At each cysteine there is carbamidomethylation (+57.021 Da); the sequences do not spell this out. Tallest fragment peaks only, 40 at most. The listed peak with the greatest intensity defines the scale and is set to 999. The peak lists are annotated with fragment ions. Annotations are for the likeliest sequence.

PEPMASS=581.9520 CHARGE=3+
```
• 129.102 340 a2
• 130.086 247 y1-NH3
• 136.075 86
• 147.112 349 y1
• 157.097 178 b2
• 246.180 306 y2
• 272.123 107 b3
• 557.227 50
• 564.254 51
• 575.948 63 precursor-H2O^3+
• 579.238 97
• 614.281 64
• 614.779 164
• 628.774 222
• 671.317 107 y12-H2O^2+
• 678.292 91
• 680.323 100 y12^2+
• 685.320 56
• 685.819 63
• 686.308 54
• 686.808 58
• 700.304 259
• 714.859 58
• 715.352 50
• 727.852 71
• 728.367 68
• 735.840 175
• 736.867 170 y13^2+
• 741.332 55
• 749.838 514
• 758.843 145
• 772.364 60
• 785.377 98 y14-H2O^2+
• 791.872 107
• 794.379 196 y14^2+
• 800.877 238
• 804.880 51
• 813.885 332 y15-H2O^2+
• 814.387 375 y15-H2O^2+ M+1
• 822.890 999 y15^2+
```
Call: VGDLANTIFGTEIEVK and a calcium ion in place of two protons (+37.947 Da), position not fixed by the fragments (confidence 40%)
Observed mass: 1742.834 Da

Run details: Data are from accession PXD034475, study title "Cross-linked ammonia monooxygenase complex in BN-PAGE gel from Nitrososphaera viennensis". Derived from Nitrososphaera viennensis EN76. The proteins were cleaved with trypsin. Note that the data were acquired on Q Exactive HF with HCD fragmentation.